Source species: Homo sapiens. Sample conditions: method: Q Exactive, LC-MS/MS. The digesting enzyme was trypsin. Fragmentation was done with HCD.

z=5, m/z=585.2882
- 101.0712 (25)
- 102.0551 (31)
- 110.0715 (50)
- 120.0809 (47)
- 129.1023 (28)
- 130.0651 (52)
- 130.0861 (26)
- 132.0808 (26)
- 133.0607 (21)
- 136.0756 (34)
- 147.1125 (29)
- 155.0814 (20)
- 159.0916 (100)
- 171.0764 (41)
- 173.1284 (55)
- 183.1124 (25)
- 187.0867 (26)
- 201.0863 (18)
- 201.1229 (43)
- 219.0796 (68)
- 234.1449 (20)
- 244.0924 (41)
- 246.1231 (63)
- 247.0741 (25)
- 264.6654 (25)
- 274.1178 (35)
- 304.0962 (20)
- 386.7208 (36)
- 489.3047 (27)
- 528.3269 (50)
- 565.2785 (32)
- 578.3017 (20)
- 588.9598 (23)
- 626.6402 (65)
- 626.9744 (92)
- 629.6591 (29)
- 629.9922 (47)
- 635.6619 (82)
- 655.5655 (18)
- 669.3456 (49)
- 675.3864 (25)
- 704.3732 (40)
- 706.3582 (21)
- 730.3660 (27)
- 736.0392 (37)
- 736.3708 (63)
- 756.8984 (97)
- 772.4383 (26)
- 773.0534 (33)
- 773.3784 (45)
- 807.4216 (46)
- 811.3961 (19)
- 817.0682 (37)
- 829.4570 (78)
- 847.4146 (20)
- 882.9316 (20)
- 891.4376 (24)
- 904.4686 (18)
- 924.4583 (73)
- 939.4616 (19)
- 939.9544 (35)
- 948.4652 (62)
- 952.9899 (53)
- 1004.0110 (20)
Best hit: LSSWDQAETPGHTPSLRWDETPGRAK - highly likely
PTMs: none
Precursor error: -0.3 ppm
Intensity explained: 39%
From protein: Splicing factor 3B subunit 1 (SF3B1, O75533)
Protein positions: 215-240
Measured neutral mass: 2921.405 Da
Ion assignments: 147.11: y1, 528.33: y5, 264.67: y5^2, 756.90: y13^2, 807.42: y14^2, 904.47: y16^2, 952.99: y17^2, 635.66: y17^3, 669.35: y18^3, 736.04: y20^3, 817.07: y22^3, 201.12: b2, 129.10: y1-H2O, 130.09: y1-NH3, 183.11: b2-H2O, 173.13: a2, 101.07: Imm-Q, 102.06: Imm-E, 110.07: Imm-H, 159.09: Imm-W, 736.37: y20^3 13C